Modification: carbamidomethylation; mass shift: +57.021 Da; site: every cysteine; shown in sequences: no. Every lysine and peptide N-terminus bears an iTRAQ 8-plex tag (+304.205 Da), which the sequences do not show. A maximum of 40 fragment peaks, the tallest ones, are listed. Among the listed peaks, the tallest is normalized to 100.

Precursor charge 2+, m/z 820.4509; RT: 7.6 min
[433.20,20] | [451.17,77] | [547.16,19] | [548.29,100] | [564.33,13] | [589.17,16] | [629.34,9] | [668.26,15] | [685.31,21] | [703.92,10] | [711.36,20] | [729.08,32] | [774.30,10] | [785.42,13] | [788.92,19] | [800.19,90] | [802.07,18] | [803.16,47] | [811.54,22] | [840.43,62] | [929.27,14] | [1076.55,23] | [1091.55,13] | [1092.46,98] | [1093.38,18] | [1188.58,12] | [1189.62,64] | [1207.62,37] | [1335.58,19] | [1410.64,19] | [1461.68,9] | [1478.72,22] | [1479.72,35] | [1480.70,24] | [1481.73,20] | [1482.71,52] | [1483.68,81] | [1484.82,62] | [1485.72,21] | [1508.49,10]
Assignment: QDHDEFLK
Conf.: 99%
Alternative assignments: none
PTMs: only the fixed ones
Error: +2.8 ppm
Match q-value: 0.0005
Protein: Aromatic/aminoadipate aminotransferase 1 (ARO8, P53090)
Location: 275-282
Species: Saccharomyces cerevisiae
Observed mass: 1638.887 Da
Residues the ladder does not order: none
Assignments: {"433.20": "b1", "451.17": "y1", "547.16": "y6++ or y2-NH3", "548.29": "b2", "564.33": "y2", "668.26": "b3-NH3", "685.31": "b3", "711.36": "y3", "800.19": "b4", "811.54": "precursor-H2O++", "840.43": "y4", "929.27": "b5", "1076.55": "b6", "1092.46": "y6", "1093.38": "y6 iso1", "1189.62": "b7", "1207.62": "y7"}

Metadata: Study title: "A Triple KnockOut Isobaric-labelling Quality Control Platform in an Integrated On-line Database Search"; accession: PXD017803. Sample from Saccharomyces cerevisiae. The sample was digested using trypsin. MS/MS fragmentation: CID. Low-resolution MS/MS; allow 0.5 m/z on fragment masses.